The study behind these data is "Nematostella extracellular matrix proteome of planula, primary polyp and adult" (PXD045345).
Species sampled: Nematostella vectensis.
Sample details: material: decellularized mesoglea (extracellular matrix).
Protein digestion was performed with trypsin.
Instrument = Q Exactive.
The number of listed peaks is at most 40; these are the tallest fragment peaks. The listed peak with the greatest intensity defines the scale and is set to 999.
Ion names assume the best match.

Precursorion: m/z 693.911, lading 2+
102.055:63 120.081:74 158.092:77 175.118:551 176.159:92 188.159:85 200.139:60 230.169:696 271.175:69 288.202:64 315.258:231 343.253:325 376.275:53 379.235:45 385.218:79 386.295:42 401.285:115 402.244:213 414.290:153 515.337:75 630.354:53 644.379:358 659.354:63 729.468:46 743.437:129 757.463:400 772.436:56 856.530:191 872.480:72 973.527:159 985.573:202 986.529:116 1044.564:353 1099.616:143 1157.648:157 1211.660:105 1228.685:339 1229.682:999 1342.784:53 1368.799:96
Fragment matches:
y1 175.12
y2 288.20
y3 402.24
y5 630.35
y6 743.44
y7 872.48
y8 973.53
y9 1044.56
b1 343.25
b2 414.29
b3 515.34
b4 644.38
b5 757.46
b6 856.53
b7 985.57
b8 1099.62
y1-NH3 158.09
y2-NH3 271.18
y3-NH3 385.22
a1 315.26
a2 386.30
a5 729.47
immonium E 102.06
tag ion 230.17
Candidate: [+229.1629]-LATEIVENIR (0.99)
Calculated mass: 1385.8081 Da | Bonds covered: 9 of 9 | Source protein: Endothelin-converting enzyme 1 (NEMVEDRAFT_v1g157697, A7REV1) | Residues: 412-421 | Protein's organism: Nematostella vectensis | Observed mass: 1385.807 Da | Order not shown by the fragments: none